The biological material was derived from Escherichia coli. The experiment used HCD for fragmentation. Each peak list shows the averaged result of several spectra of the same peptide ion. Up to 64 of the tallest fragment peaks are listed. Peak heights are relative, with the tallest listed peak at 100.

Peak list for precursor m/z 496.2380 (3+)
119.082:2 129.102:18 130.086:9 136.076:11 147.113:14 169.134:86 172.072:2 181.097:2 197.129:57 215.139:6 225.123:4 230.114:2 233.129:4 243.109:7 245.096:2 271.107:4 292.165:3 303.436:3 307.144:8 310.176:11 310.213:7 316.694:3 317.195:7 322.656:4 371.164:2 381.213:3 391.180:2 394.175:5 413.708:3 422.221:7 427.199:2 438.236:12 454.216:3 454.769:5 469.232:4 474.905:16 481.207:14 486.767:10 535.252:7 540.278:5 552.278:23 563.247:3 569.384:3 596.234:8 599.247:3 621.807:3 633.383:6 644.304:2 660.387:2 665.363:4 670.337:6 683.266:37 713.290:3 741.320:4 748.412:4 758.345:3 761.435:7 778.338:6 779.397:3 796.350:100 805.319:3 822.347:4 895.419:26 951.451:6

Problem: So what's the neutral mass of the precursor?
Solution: The expression (m/z − 1.00728) × 3 evaluates to 1485.692 Da.

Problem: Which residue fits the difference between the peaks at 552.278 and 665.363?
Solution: The step is 113.085; leucine or isoleucine (L/I) has residue mass 113.084 and matches it.

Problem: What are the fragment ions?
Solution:
147.11	y1 +K
310.18	y2 +Y
381.21	y3 +A
438.24	y4 +G
552.28	y5 +N
665.36	y6 +I
951.45	y9 +GDN
540.28	y10²⁺ +K
621.81	y11²⁺ +Y
670.34	y12²⁺ +P
245.10	b2 +M[Oxidation]P
822.35	b7
129.10	y1-H2O
130.09	y1-NH3
292.17	y2-H2O
535.25	y5-NH3
181.10	b2-CH4SO
644.30	b6-CH4SO
758.35	b7-CH4SO
805.32	b7-NH3
474.91	p-CH4SO³⁺
136.08	Y immonium

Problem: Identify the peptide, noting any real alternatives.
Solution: M[Oxidation]PYKGDNINGAYK (firm, 99%)

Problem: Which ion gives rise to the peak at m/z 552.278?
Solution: At m/z 552.278: y5, corresponding to the last 5 residues (NGAYK), charge 1+.

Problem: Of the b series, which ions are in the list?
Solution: b2 and b7.

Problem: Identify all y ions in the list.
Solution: y1, y2, y3, y4, y5, y6, y9, y10, y11 and y12.